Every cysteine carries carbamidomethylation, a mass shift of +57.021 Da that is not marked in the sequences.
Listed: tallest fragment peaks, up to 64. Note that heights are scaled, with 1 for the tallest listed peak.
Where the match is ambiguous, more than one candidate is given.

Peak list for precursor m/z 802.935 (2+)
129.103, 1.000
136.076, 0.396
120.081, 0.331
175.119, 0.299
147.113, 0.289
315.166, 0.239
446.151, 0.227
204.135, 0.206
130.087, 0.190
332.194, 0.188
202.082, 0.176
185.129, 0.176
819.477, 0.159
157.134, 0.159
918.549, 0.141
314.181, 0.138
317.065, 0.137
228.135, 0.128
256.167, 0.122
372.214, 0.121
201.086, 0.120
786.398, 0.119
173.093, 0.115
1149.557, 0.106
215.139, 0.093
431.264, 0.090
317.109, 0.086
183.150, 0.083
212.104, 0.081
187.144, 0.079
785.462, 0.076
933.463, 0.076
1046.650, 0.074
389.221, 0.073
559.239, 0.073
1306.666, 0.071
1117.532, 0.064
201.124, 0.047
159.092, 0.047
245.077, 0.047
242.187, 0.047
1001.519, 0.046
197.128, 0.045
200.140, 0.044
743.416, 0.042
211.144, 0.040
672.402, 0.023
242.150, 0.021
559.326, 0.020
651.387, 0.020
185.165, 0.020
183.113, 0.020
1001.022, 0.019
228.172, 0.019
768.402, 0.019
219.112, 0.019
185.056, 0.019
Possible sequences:
#1 NSDELKVFLQVQGK	almost certain
Modifications: none; Formula: C71H117N19O23; Monoisotopic mass: 1603.8570 Da; Share of listed intensity explained: 57%; Backbone bonds with an ion: 12 of 13; Protein's organism: Arabidopsis thaliana; Observed mass: 1603.855 Da; Order not shown by the fragments: N1-S2
Matched peaks: y1-H2O = 129.10; imm F = 120.08; y1 = 147.11; y3-NH3 = 315.17; b4 = 446.15; y2 = 204.14; y1-NH3 = 130.09; y3 = 332.19; b2 = 202.08; y7 = 819.48; y8 = 918.55; y3-H2O = 314.18; b7 = 786.40; y4 = 431.26; b3 = 317.11; b8 = 933.46; y9 = 1046.65; internal FLQ = 389.22; b5 = 559.24; y6 = 672.40; y5 = 559.33; b7-H2O = 768.40; b2-NH3 = 185.06

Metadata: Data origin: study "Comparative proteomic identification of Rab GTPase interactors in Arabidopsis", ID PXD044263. This sample is of Arabidopsis thaliana origin. Conditions of this sample: strain: Col-0; material: roots; treatment: naphthyl acetic acid; dose: 5 µM; time: 3 days after treatment (17 days growth); medium: 0.3x Murashige and Skoog, 1% sucrose, liquid; extract: anti-GFP co-immunoprecipitation of crosslinked microsomes. The protein sample was treated with trypsin for digestion. The peptides were measured on Q Exactive.